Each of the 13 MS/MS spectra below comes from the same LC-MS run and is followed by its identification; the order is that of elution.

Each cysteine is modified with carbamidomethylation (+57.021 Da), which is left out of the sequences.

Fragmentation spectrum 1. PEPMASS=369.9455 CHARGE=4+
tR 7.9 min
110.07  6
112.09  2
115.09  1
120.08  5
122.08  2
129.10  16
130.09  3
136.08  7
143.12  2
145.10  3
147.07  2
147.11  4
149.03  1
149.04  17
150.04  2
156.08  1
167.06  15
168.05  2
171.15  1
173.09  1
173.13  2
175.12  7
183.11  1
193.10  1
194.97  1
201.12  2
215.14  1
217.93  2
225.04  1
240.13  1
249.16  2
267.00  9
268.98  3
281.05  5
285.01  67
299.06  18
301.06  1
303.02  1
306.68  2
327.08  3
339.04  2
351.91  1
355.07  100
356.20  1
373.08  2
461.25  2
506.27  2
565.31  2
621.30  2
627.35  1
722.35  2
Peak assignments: 147.11 (y1), 506.27 (y4), 621.30 (y5), 722.35 (y6), 129.10 (y1-H2O), 130.09 (y1-NH3), 156.08 (b3-NH3²⁺), 112.09 (immonium R-NH3)
Proposed peptide: GNRTQVVTDACKK
How sure: 90%

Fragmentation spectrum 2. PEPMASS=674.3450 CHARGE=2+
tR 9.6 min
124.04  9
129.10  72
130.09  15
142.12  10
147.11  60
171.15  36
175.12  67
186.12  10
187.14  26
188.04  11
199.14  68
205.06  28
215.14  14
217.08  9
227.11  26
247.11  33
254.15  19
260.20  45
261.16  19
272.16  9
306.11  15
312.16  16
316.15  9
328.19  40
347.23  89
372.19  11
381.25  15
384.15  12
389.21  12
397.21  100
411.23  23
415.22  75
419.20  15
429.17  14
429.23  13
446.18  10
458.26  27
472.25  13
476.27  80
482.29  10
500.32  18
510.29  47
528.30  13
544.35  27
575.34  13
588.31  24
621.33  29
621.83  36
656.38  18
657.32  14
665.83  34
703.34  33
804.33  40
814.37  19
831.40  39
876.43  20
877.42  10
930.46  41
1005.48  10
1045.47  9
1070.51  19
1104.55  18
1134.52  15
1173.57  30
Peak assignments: 175.12 (y1), 544.35 (y5), 876.43 (y8), 1005.48 (y9), 1104.55 (y10), 472.25 (b4), 804.33 (b7), 1045.47 (b10), 1173.57 (b11), 227.11 (b2-NH3), 665.83 (precursor-NH3²⁺)
Proposed peptide: SRVEGCDIAGKR
How sure: 99%

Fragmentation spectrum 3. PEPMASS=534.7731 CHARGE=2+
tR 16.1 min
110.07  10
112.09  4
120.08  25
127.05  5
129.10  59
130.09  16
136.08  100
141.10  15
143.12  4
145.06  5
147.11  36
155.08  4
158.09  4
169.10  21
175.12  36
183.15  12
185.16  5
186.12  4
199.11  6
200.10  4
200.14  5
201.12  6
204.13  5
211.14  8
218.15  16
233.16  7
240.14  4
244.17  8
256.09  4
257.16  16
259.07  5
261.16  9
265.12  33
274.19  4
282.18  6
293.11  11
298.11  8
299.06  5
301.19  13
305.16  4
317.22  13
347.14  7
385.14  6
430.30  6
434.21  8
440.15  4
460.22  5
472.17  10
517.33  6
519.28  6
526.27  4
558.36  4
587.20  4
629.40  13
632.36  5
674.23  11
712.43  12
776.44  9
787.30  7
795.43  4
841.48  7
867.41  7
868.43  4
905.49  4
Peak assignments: 147.11 (y1), 218.15 (y2), 317.22 (y3), 430.30 (y4), 558.36 (y5), 629.40 (y6), 776.44 (y7), 905.49 (y8), 293.11 (b2), 440.15 (b3), 129.10 (y1-H2O), 130.09 (y1-NH3), 200.14 (y2-H2O), 201.12 (y2-NH3), 712.43 (y7-CH4SO), 841.48 (y8-CH4SO), 265.12 (a2), 347.14 (int M(ox)AQ), 460.22 (int M(ox)AQI), 136.08 (immonium Y)
Proposed peptide: YEM(ox)AQIVAK
How sure: 99%

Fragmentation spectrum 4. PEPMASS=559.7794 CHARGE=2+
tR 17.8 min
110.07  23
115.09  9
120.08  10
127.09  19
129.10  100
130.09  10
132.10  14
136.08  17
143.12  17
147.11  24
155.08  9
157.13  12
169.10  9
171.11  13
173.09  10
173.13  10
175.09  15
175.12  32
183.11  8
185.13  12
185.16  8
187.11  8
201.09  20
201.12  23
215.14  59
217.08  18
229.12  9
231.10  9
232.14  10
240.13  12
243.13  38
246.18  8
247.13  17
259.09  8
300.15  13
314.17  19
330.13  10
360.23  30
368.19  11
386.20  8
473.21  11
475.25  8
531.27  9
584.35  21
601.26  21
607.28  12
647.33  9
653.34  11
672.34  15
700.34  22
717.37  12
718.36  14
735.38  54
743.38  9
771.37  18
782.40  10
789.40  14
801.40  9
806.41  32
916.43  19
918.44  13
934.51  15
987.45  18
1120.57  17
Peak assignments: 175.12 (y1), 232.14 (y2), 647.33 (y6), 718.36 (y7), 789.40 (y8), 918.44 (y9), 201.12 (b2), 183.11 (b2-H2O), 173.13 (a2)
Proposed peptide: VTEAAAIACGR
How sure: 90%

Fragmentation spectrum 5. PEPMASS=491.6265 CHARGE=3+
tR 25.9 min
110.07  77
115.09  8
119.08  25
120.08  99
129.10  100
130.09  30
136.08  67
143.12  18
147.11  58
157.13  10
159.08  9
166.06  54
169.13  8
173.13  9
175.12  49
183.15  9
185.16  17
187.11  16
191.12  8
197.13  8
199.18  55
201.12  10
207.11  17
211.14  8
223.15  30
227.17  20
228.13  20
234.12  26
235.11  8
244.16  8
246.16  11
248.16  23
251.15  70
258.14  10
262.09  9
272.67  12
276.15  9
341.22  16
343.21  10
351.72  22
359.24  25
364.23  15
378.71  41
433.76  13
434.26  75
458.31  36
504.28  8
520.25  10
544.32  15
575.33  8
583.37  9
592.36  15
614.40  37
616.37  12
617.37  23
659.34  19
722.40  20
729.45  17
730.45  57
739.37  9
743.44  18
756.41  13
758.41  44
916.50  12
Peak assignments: 175.12 (y1), 246.16 (y2), 359.24 (y3), 458.31 (y4), 614.40 (y6), 743.44 (y7), 583.37 (b5), 916.50 (b8), 248.16 (b4-NH3²⁺), 120.08 (immonium F)
Proposed peptide: KRVQAFEGVVIAR
How sure: 99%

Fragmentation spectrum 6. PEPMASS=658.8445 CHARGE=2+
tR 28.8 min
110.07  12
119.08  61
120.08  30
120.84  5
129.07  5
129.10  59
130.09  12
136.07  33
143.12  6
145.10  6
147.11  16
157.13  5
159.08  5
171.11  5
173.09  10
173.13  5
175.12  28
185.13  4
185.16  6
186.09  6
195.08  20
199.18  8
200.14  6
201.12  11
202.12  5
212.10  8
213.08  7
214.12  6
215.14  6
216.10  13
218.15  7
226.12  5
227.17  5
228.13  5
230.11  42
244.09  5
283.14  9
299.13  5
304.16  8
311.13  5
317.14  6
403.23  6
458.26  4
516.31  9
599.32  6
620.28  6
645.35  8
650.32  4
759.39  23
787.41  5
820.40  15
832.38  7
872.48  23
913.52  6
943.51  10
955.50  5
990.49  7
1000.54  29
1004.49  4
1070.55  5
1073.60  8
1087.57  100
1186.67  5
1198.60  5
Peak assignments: 175.12 (y1), 304.16 (y2), 403.23 (y3), 516.31 (y4), 645.35 (y5), 759.39 (y6), 872.48 (y7), 943.51 (y8), 1000.54 (y9), 1087.57 (y10), 230.11 (b2), 317.14 (b3), 1198.60 (y11-NH3), 212.10 (b2-H2O), 213.08 (b2-NH3), 299.13 (b3-H2O), 202.12 (a2), 129.07 (int GA), 157.13 (int AL-CO), 185.13 (int AL), 200.14 (int LN-CO), 216.10 (int QS), 228.13 (int LN), 244.09 (int NE)
Proposed peptide: TQSGALNELVER
How sure: 99%

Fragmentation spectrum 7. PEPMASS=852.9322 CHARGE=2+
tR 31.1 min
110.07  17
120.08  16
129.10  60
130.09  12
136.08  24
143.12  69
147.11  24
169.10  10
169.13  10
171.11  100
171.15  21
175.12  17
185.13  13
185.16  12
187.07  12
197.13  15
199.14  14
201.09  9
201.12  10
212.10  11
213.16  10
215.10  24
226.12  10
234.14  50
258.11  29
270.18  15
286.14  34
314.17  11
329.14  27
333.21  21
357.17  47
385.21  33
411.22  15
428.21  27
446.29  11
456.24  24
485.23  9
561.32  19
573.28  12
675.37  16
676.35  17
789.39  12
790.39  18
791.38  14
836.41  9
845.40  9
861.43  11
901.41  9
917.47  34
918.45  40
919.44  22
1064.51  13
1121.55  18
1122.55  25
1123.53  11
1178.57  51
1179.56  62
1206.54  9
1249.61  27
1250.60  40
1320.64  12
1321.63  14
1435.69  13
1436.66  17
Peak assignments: 147.11 (y1), 234.14 (y2), 333.21 (y3), 446.29 (y4), 561.32 (y5), 675.37 (y6), 789.39 (y7), 917.47 (y9), 1064.51 (y10), 1121.55 (y11), 1178.57 (y12), 1249.61 (y13), 1320.64 (y14), 1435.69 (y15), 171.11 (b2), 270.18 (b3), 385.21 (b4), 456.24 (b5), 845.40 (b10), 129.10 (y1-H2O), 130.09 (y1-NH3), 143.12 (a2), 171.15 (int VV-CO), 185.16 (int LV-CO), 187.07 (int DA), 199.14 (int VV), 213.16 (int LV), 215.10 (int VD), 258.11 (int DAA), 286.14 (int VDA), 314.17 (int VVD), 357.17 (int VDAA), 120.08 (immonium F), 1321.63 (y14 iso1)
Proposed peptide: AVVDAAGGFGANNDLVSK
How sure: 99%

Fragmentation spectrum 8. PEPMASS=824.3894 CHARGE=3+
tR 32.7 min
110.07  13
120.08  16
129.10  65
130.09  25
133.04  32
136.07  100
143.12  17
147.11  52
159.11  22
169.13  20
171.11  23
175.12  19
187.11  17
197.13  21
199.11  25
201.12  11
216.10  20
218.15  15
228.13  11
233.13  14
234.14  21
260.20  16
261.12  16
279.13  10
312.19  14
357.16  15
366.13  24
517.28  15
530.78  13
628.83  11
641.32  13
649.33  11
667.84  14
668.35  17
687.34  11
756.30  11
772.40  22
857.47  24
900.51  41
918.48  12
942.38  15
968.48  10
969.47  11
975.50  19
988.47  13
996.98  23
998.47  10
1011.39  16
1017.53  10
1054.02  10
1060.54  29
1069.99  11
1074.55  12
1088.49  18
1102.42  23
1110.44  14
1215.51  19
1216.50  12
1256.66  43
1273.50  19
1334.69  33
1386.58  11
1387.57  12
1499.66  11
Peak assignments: 147.11 (y1), 260.20 (y2), 900.51 (y8), 1060.54 (y9), 530.78 (y9²⁺), 1256.66 (y11), 628.83 (y11²⁺), 187.11 (b2), 942.38 (b8), 1102.42 (b9), 1215.51 (b10), 129.10 (y1-H2O), 130.09 (y1-NH3), 1054.02 (y18-H2O²⁺), 159.11 (a2), 357.16 (int PVC), 641.32 (int PTNSLQ), 110.07 (immonium H), 133.04 (immonium C(cam))
Proposed peptide: SVCIHCGQCIPVCPTNSLQIK
How sure: 90%

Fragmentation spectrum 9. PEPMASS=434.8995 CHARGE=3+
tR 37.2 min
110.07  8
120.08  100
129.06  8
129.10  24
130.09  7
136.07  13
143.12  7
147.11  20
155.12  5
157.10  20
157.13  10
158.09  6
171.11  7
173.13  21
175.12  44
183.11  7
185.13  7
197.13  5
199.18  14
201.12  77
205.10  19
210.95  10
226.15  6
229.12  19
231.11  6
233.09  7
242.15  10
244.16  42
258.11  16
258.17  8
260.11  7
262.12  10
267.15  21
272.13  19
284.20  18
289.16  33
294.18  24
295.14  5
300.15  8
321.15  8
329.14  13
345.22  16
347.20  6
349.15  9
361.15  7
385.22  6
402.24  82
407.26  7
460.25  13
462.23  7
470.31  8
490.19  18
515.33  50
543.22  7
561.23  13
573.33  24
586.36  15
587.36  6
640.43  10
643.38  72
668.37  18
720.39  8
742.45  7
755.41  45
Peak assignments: 175.12 (y1), 289.16 (y2), 402.24 (y3), 515.33 (y4), 258.17 (y4²⁺), 586.36 (y5), 643.38 (y6), 742.45 (y7), 233.09 (b2), 361.15 (b3), 490.19 (b4), 561.23 (b5), 158.09 (y1-NH3), 272.13 (y2-NH3), 385.22 (y3-NH3), 543.22 (b5-H2O), 205.10 (a2), 242.15 (int GAL), 300.15 (int EAV), 329.14 (int QEA)
Proposed peptide: TMQEAVGALINR
How sure: 99%

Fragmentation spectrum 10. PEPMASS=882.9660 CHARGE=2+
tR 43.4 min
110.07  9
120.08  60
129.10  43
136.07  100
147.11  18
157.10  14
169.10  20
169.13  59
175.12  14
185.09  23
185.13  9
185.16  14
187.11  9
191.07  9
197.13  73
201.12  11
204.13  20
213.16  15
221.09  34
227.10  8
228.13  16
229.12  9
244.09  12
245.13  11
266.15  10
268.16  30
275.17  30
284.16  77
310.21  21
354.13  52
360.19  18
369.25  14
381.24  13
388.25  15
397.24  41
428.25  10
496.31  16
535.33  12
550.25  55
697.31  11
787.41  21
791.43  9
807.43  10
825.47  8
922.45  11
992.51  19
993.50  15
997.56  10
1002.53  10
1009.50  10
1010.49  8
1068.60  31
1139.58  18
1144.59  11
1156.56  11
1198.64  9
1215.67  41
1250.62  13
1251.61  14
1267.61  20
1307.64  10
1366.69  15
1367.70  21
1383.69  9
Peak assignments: 191.07 (y2), 354.13 (y3), 550.25 (y5), 697.31 (y6), 825.47 (b8), 997.56 (b10), 1068.60 (b11), 1215.67 (b12), 1198.64 (b12-NH3), 807.43 (b16-H2O²⁺), 360.19 (int PVY), 120.08 (immonium F), 136.07 (immonium Y)
Proposed peptide: VKAEVANLTAAFPVYGD
How sure: 90%
Probable second peptide in the scan: SPVIVQFSNGGAAFIAGK (2+, m/z 881.98): 147.11 (y1), 185.09 (b2), 204.13 (y2), 275.17 (y3), 284.16 (b3), 388.25 (y4), 397.24 (b4), 791.43 (y9), 992.51 (y11), 1139.58 (y12)

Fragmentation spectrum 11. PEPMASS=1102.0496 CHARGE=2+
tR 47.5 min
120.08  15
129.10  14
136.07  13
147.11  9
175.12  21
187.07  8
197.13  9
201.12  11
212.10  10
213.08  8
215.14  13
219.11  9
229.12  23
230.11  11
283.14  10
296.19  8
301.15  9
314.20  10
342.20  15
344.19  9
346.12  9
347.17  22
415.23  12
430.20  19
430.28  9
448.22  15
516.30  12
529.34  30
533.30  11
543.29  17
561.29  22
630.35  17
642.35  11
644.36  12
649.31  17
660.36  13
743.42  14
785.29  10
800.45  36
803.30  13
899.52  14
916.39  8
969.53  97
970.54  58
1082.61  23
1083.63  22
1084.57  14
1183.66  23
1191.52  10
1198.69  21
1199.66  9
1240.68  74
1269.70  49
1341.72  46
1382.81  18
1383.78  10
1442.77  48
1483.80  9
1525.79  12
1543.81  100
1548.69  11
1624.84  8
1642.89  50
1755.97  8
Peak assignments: 147.11 (y1), 630.35 (y6), 800.45 (y8), 899.52 (y9), 970.54 (y10), 1083.63 (y11), 1198.69 (y12), 1269.70 (y13), 1382.81 (y14), 1483.80 (y15), 129.10 (y1-H2O), 803.30 (b8-H2O), 916.39 (b9-H2O)
Proposed peptide: SGETEDTTLADIAVAVNAGQIK
How sure: 90%

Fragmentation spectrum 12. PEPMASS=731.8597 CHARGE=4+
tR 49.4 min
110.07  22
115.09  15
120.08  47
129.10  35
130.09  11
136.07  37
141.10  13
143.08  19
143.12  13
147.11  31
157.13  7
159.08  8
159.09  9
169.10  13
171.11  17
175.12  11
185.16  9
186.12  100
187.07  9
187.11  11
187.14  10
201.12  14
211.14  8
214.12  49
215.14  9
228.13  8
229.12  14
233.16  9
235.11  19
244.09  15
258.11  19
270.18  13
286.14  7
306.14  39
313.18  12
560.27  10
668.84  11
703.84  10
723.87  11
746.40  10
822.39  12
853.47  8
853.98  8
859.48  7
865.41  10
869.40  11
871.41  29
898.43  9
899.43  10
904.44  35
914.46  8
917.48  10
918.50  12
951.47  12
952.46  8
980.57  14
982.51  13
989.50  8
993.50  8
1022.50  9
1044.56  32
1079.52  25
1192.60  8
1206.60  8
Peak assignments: 147.11 (y1), 869.40 (y7), 982.51 (y8), 560.27 (y9²⁺), 703.84 (y12²⁺), 899.43 (y15²⁺), 822.39 (y21³⁺), 871.41 (y22³⁺), 904.44 (y23³⁺), 214.12 (b2), 313.18 (b3), 129.10 (y1-H2O), 130.09 (y1-NH3), 186.12 (a2), 159.08 (int SA), 201.12 (int DI-CO), 229.12 (int DI), 110.07 (immonium H), 120.08 (immonium F), 136.07 (immonium Y)
Proposed peptide: NVVFGIRPEDIYDSAEHLDKFATCK
How sure: 90%
Probable second peptide in the scan: GLVLGAGWAEGYLR (2+, m/z 731.40): 171.11 (b2), 175.12 (y1), 270.18 (b3), 1022.50 (y9), 1079.52 (y10), 1192.60 (y11)

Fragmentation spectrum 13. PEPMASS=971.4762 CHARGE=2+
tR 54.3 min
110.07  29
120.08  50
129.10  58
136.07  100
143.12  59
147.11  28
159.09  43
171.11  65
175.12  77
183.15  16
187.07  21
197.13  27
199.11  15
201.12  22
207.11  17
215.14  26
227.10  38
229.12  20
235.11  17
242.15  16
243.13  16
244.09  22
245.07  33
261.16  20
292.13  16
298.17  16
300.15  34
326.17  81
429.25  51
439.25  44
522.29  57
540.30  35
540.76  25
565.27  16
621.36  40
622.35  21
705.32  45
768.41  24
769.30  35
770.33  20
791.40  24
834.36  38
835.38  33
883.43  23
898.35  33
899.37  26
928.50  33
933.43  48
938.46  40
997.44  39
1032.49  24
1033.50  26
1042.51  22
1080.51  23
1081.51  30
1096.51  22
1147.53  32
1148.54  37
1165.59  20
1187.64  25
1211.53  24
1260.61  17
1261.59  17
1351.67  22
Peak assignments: 147.11 (y1), 261.16 (y2), 429.25 (y4), 791.40 (y7), 938.46 (y8), 1165.59 (y10), 1351.67 (y11), 171.11 (b2), 300.15 (b3), 129.10 (y1-H2O), 143.12 (a2), 292.13 (int AGY), 120.08 (immonium F), 136.07 (immonium Y), 159.09 (immonium W)
Proposed peptide: AVEAGYWNLFTFNPANK
How sure: 99%

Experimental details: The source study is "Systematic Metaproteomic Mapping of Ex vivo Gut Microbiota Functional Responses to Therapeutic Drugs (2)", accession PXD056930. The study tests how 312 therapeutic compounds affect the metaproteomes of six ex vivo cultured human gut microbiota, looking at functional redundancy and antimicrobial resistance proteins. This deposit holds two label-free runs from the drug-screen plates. Recorded for this sample: organism: human gut metagenome; material: feces (ex vivo cultured gut microbiota). enzyme=trypsin. These are HCD spectra acquired on Orbitrap Exploris 480.